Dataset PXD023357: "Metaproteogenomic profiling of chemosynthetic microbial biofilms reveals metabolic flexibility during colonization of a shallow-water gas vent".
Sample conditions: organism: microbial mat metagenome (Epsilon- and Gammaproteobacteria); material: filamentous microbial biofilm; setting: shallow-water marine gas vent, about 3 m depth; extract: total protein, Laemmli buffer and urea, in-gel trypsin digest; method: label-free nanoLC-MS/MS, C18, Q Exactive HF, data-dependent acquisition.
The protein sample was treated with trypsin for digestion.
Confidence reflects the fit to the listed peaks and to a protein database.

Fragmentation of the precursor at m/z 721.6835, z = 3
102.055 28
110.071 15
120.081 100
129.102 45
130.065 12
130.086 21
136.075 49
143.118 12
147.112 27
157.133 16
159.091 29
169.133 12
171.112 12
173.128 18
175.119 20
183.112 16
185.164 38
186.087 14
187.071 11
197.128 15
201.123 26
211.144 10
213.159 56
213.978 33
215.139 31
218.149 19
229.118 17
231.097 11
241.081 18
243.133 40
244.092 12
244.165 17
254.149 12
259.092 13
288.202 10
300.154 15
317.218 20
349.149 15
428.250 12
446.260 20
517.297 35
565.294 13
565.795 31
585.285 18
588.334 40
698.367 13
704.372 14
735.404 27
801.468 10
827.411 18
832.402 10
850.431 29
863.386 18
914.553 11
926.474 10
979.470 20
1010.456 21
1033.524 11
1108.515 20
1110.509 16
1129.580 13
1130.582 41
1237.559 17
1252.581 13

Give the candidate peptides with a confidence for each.
LEVGEGIEVEEEDFAAEVAK
Assignment confidence: 99%

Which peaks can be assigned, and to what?
120.081 = imm. F, 129.102 = y_1-18, 243.133 = b_2, 588.334 = y_6, 517.297 = y_5, 215.139 = a_2, 850.431 = y_8, 102.055 = imm. E, 147.112 = y_1, 735.404 = y_7, 201.123 = y_2-17, 130.086 = y_1-17, 446.260 = y_4, 1108.515 = y_10, 979.470 = y_9, 317.218 = y_3, 218.149 = y_2, 827.411 = b_8, 241.081 = internal-EE-18, 585.285 = b_6, 1237.559 = y_11, 229.118 = internal-EV, 300.154 = internal-EGI, 698.367 = b_7, 259.092 = internal-EE, 428.250 = y_4-18, 143.118 = internal-GI-28, 171.112 = internal-GI, 244.092 = internal-GEG, 231.097 = internal-EE-28, 187.071 = internal-GE, 926.474 = b_9

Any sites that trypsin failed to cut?
Missed sites: 0.

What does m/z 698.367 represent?
m/z 698.367, ion b_7, the first 7 residues (LEVGEGI), charge 1+.

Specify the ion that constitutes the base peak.
The peak at m/z 120.081 is assigned to imm. F, which represents the immonium ion of phenylalanine.